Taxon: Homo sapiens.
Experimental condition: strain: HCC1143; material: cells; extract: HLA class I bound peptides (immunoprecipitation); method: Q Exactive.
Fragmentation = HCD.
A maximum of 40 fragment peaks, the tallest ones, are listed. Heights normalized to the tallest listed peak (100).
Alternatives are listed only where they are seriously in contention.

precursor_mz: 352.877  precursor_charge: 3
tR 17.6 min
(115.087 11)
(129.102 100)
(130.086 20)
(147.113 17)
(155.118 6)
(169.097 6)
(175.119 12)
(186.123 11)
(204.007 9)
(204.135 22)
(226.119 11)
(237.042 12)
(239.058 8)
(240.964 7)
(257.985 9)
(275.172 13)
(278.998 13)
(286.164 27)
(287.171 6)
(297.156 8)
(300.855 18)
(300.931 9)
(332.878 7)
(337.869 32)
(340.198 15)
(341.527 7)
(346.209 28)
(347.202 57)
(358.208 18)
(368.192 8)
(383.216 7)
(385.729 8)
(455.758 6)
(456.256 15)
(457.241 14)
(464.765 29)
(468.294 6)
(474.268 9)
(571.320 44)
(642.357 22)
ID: KGTKAPQAAGK (prob. 99%)
Modifications: none | Chemical formula: C45H81N15O14 | Backbone bonds with an ion: 10 of 10 | Species: Homo sapiens | Measured neutral mass: 1055.609 Da | Order not fixed by the main ion series: none
Fragment assignments:
(115.087 11) = none
(129.102 100) = y1-H2O
(130.086 20) = y1-NH3
(147.113 17) = y1
(155.118 6) = none
(169.097 6) = b2-NH3
(175.119 12) = none
(186.123 11) = b2
(204.007 9) = none
(204.135 22) = y2
(226.119 11) = PQ internal
(237.042 12) = none
(239.058 8) = none
(240.964 7) = none
(257.985 9) = none
(275.172 13) = y3
(278.998 13) = none
(286.164 27) = y6^2
(287.171 6) = b3
(297.156 8) = APQ internal
(300.855 18) = none
(300.931 9) = none
(332.878 7) = none
(337.869 32) = none
(340.198 15) = none
(341.527 7) = none
(346.209 28) = y4
(347.202 57) = parent-NH3^3
(358.208 18) = GTKA internal
(368.192 8) = APQA internal
(383.216 7) = b8-NH3^2
(385.729 8) = y8^2
(455.758 6) = b10^2
(456.256 15) = y10-NH3^2
(457.241 14) = y5-NH3
(464.765 29) = y10^2
(468.294 6) = b5-H2O
(474.268 9) = y5
(571.320 44) = y6
(642.357 22) = y7